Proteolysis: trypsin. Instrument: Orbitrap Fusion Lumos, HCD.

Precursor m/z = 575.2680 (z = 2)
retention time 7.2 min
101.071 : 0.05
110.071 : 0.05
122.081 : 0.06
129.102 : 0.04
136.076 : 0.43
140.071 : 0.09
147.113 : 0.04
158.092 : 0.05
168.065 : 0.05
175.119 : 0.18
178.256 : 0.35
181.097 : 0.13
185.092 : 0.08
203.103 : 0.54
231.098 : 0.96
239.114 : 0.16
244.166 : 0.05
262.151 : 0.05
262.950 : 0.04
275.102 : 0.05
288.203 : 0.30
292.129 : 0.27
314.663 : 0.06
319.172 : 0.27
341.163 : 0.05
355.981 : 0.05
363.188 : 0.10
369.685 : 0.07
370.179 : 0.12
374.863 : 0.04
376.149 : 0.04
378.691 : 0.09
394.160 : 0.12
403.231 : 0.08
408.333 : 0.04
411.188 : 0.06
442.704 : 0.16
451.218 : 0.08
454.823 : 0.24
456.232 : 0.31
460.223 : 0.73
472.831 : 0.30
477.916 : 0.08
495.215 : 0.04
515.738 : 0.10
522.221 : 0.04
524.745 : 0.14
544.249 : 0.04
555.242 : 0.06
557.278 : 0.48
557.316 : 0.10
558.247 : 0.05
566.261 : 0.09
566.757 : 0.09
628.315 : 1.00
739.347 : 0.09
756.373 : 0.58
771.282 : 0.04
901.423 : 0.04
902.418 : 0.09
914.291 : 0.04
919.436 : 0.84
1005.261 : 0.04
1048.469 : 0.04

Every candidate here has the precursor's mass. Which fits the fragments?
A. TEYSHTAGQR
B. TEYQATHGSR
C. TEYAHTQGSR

Choice B, TEYQATHGSR.

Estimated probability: 0.99
Peak identities: {"101.071": "immonium Q", "110.071": "immonium H", "136.076": "immonium Y", "158.092": "y1-17", "175.119": "y1", "203.103": "a2", "231.098": "b2", "239.114": "TH internal", "262.151": "y2", "292.129": "YQ internal", "314.663": "y6(2+)", "319.172": "y3", "369.685": "y7-18(2+)", "370.179": "y7-17(2+)", "376.149": "b3-18", "378.691": "y7(2+)", "394.160": "b3", "451.218": "y8-18(2+)", "456.232": "y4", "460.223": "y8(2+)", "515.738": "y9-18(2+)", "522.221": "b4", "524.745": "y9(2+)", "557.278": "y5", "566.261": "precursor-18(2+)", "566.757": "precursor-17(2+)", "628.315": "y6", "739.347": "y7-17", "756.373": "y7", "901.423": "y8-18", "902.418": "y8-17", "919.436": "y8"}